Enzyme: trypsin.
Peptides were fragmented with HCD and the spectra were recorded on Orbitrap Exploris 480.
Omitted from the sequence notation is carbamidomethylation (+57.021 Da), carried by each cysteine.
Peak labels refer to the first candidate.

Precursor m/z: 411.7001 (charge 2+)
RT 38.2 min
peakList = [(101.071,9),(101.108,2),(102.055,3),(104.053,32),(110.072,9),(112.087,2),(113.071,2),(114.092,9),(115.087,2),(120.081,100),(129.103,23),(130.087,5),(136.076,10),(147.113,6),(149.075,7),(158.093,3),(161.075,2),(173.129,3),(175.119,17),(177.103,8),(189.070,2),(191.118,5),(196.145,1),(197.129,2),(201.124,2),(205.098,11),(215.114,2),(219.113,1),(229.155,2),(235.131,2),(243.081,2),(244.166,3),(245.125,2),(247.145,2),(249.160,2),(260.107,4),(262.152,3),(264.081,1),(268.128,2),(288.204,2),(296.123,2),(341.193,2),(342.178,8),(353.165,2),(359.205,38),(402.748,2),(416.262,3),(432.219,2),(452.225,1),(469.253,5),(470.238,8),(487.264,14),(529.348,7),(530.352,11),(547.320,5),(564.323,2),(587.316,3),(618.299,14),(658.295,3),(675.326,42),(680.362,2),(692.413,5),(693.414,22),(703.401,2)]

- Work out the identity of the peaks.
  y1 at 175.119 | y2 at 262.152 | y3 at 359.205 | y4 at 487.264 | y5 at 618.299 | y6 at 675.326 | b2 at 205.098 | y1-NH3 at 158.093 | y2-NH3 at 245.125 | y3-H2O at 341.193 | y3-NH3 at 342.178 | y4-H2O at 469.253 | y4-NH3 at 470.238 | y4-H2O++ at 235.131 | y6-NH3 at 658.295 | a2 at 177.103 | GM-CO internal at 161.075 | GM internal at 189.070 | MQ internal at 260.107 | imm Q at 101.071 | imm M at 104.053 | imm R-NH3 at 112.087 | imm F at 120.081

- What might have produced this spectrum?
    FGMQPSR	99%

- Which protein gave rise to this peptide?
  vesicle-fusing ATPase (ter94, Q2V0H5), residues 504 to 510.